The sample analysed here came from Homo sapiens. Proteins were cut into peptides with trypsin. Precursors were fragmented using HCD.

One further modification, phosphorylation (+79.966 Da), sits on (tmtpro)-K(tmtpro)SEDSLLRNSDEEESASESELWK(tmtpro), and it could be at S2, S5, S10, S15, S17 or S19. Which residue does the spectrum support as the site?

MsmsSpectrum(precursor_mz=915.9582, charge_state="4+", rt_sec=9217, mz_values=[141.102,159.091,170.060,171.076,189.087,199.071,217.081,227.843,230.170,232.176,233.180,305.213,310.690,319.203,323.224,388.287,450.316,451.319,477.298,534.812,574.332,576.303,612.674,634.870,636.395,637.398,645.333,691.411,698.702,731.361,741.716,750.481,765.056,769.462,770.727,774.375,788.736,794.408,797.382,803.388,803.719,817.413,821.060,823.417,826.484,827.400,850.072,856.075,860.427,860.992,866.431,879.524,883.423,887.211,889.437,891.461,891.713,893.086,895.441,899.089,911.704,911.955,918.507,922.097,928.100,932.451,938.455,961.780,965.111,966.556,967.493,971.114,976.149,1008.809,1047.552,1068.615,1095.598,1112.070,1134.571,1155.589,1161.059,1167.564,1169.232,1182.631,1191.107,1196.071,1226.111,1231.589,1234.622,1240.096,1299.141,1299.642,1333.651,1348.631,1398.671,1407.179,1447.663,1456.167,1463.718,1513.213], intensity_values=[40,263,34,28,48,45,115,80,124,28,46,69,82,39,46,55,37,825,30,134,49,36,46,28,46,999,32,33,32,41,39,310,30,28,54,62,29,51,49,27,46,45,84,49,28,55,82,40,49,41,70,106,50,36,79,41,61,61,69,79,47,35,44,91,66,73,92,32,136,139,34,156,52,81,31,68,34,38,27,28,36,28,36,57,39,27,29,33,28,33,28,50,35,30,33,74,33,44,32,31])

Checked against b6^2 at 634.870, b7^2 at 691.411 and b9^2 at 826.484: S10 fits, no fit for S5. A modification at S10 accounts for b13^3 at 731.361, b14^3 at 774.375 and b14^2 at 1161.059, whereas one at S15 does not. The assignment to S10 agrees with b13^3 at 731.361, b14^3 at 774.375 and y7 at 1182.631, while the assignment to S17 does not. Site: S10. Peptide: (tmtpro)-K(tmtpro)SEDSLLRNS(ph)DEEESASESELWK(tmtpro).

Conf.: firm
Annotation: 159.091: imm. W, 189.087: int SE-28, 199.071: int SE-18, 217.081: int SE, 305.213: intact tag, 310.690: y2-17^2, 319.203: y2^2, 451.319: y1, 477.298: b3^2, 534.812: b4^2, 634.870: b6^2, 637.398: y2, 645.333: b11^3, 691.411: b7^2, 731.361: b13^3, 750.481: y3, 769.462: b8^2, 774.375: b14^3, 803.388: b15^3, 803.719: b15^3 M+1, 826.484: b9^2, 856.075: b17^3, 860.992: b10-98^2, 879.524: y4, 891.461: p-98^4, 891.713: p-98^4 M+1, 899.089: b18^3, 911.704: p-17^4, 911.955: p-17^4 M+1, 918.507: b11-98^2, 928.100: b19^3, 966.556: y5, 967.493: b11^2, 971.114: b20^3, 1008.809: b21^3, 1047.552: b13-98^2, 1068.615: b4, 1095.598: y6, 1112.070: b14-98^2, 1155.589: b15-98^2, 1161.059: b14^2, 1182.631: y7, 1191.107: b16-98^2, 1196.071: b15-17^2, 1231.589: b16-17^2, 1234.622: b17-98^2, 1240.096: b16^2, 1299.141: b18-98^2, 1299.642: b18-98^2 M+1, 1407.179: b20-98^2, 1447.663: b20-17^2, 1456.167: b20^2, 1463.718: b21-98^2